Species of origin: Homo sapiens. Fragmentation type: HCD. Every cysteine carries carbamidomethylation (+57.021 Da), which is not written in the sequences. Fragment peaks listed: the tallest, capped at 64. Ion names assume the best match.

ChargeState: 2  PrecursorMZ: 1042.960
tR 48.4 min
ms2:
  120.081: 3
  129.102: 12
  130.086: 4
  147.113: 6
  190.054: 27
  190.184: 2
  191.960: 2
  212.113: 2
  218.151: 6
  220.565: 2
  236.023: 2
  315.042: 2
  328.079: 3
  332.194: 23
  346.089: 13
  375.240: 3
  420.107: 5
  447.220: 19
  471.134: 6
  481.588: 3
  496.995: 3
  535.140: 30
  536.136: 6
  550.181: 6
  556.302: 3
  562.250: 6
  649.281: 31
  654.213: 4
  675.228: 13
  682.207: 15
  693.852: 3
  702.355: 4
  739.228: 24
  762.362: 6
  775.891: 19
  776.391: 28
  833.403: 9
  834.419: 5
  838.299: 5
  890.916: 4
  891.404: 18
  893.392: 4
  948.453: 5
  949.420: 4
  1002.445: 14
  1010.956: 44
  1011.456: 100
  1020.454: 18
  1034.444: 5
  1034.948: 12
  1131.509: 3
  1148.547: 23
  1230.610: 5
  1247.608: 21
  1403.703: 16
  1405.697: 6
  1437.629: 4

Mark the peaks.
120.081 Imm-F, 129.102 y1-H2O+, 130.086 y1-NH3+, 147.113 y1+, 190.054 b1+, 218.151 y2+, 332.194 y3+, 346.089 int DDD, 420.107 b3+, 447.220 y4+, 471.134 b4-CH4SO+, 535.140 b4+, 562.250 y5+, 649.281 y6+, 654.213 a5+, 675.228 b6-CH4SO+, 682.207 b5+, 693.852 y13-NH3++, 702.355 y13++, 739.228 b6+, 762.362 y7+, 775.891 y14++, 776.391 y14++ 13C, 833.403 y15++, 838.299 b7+, 890.916 y16++, 891.404 y8+, 1002.445 y9-H2O+, 1010.956 prec-CH4SO++, 1011.456 prec-CH4SO++ 13C, 1020.454 y9+, 1034.444 prec-NH3++, 1034.948 prec-NH3++ 13C, 1131.509 y10-NH3+, 1148.547 y10+, 1247.608 y11+, 1403.703 y13+

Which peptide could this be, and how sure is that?
[+42.0106]-M[+15.9949]DDDFGVVKEEISDDNAK
P(correct): 99%
Lower-ranked matches: none in contention